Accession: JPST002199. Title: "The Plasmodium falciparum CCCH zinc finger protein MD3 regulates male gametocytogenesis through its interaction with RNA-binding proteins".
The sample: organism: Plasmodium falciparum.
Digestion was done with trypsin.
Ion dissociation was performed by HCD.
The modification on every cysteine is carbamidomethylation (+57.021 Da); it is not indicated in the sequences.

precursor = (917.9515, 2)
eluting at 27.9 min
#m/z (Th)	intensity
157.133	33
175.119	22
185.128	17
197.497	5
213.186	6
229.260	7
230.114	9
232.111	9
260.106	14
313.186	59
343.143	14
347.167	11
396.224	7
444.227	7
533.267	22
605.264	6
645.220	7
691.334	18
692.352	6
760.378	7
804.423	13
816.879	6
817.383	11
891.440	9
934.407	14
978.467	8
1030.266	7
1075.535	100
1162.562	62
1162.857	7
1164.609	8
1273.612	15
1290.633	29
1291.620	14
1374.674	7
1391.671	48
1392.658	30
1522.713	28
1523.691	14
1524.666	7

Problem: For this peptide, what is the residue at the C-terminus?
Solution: Arginine (R).

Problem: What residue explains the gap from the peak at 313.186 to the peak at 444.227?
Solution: A residue mass of 131.040, that of methionine (M), matches the observed gap of 131.041.

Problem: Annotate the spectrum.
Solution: 157.133 (a2+) | 175.119 (y1+) | 185.128 (b2+) | 230.114 (internal-TQ) | 232.111 (internal-QM-CO) | 260.106 (internal-QM) | 313.186 (b3+) | 347.167 (y3+) | 444.227 (b4+) | 533.267 (y5+) | 691.334 (y7+) | 804.423 (y8+) | 816.879 (y16-H2O++) | 817.383 (y16-NH3++) | 891.440 (y9+) | 1075.535 (y11+) | 1162.562 (y12+) | 1273.612 (y13-NH3+) | 1290.633 (y13+) | 1391.671 (y14+) | 1522.713 (y15+)

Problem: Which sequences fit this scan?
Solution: AIQMTQSPSSLSASVGDR
Confidence in the match: 99%

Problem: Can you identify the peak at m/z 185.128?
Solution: m/z 185.128 corresponds to b2+, i.e. the first 2 residues (AI), charge 1+.

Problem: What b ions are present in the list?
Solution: b2, b3 and b4.